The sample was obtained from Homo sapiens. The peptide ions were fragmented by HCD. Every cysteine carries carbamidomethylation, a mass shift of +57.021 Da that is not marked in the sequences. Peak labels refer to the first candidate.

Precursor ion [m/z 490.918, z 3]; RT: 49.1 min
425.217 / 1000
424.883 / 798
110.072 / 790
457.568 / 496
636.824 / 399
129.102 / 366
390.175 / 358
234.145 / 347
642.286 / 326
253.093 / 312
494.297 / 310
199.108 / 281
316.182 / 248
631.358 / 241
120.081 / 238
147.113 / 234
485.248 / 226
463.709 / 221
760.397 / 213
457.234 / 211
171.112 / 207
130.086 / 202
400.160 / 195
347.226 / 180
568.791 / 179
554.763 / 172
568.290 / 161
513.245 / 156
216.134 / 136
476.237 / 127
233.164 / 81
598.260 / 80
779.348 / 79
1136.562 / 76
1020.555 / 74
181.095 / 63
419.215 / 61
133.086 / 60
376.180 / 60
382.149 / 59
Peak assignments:
y10+++ 13C 425.22
y10+++ 424.88
immonium H 110.07
y10++ 636.82
y1-H2O 129.10
y2 234.15
int HD 253.09
y4 494.30
b2 199.11
y5++ 316.18
y5 631.36
immonium F 120.08
y1 147.11
prec-NH3+++ 485.25
y6 760.40
y11+++ 457.23
a2 171.11
y1-NH3 130.09
int HDF 400.16
y3 347.23
y9++ 13C 568.79
y9++ 568.29
int HDFI 513.25
y2-H2O 216.13
b5 598.26
y8 1020.56
b2-H2O 181.10
Top hit: TPHDFIEHFLSK
Conf.: very high
Other candidates: none found
Modifications: none; Chemical formula: C69H99N17O19; Calculated monoisotopic mass: 1469.7303 Da; Source protein: G1/S-specific cyclin-D1 (CCND1, P24385); Measured neutral mass: 1469.732 Da